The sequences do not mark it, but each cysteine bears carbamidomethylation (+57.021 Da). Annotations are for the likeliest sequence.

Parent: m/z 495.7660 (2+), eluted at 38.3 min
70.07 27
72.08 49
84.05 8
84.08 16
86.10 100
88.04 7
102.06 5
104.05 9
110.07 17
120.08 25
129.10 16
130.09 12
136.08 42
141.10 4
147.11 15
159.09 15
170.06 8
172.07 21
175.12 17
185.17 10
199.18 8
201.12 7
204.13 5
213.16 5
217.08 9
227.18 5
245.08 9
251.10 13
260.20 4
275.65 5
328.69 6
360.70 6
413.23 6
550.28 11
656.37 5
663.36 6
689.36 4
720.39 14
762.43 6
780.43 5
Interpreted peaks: {"175.12": "y1", "413.23": "y3", "550.28": "y4", "275.65": "y4^2", "663.36": "y5", "720.39": "y6", "360.70": "y6^2", "172.07": "b2", "72.08": "immonium V", "86.10": "immonium L/I", "110.07": "immonium H"}
Peptide call: GNVGLHTHR (confidence 99%)
Molecular formula: C41H67N17O12
Calculated mass: 989.5155 Da
Mass error: +2.0 ppm
Cleavages seen: 6 of 8
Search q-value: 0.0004
Peptide ends: one end was not made by the enzyme

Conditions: Digestion enzyme: trypsin. Method used for fragmentation: HCD.